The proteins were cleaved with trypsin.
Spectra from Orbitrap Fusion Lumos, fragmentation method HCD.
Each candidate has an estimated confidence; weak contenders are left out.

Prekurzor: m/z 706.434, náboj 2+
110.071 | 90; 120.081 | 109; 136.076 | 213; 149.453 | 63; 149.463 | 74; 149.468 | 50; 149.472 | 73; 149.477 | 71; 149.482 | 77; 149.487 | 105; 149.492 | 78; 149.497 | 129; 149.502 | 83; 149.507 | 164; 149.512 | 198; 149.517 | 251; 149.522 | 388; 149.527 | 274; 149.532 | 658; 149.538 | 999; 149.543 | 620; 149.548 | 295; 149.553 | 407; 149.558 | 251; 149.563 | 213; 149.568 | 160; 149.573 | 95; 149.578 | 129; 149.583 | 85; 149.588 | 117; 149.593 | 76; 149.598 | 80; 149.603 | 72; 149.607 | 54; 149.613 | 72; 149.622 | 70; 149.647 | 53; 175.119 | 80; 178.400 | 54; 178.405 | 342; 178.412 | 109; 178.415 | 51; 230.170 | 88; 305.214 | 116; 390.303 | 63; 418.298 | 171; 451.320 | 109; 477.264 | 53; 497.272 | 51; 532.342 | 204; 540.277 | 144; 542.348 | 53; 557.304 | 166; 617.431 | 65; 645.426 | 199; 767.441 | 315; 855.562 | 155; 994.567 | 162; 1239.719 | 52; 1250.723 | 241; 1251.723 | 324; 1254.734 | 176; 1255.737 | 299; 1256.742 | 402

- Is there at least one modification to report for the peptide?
  Yes, it bears a TMTpro tag on the N-terminus.

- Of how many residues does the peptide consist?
  10 residues long.

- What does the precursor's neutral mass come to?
  The m/z less the proton mass (1.00728), all multiplied by 2, is 1410.853 Da.

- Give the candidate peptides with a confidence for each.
  - (tmtpro)-LNIPLPPTSR, probability 0.98

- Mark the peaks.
  175.119 [y(1)+] | 305.214 [whole tag] | 390.303 [a(1)+] | 418.298 [b(1)+] | 532.342 [b(2)+] | 540.277 [y(5)-NH3+] | 557.304 [y(5)+] | 617.431 [a(3)+] | 645.426 [b(3)+] | 767.441 [y(7)+] | 855.562 [b(5)+] | 994.567 [y(9)+]

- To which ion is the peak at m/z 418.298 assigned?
  The ion b(1)+ gives the peak at m/z 418.298; it corresponds to the first residue (L), charge 1+.

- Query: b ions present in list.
  b1, b2, b3 and b5.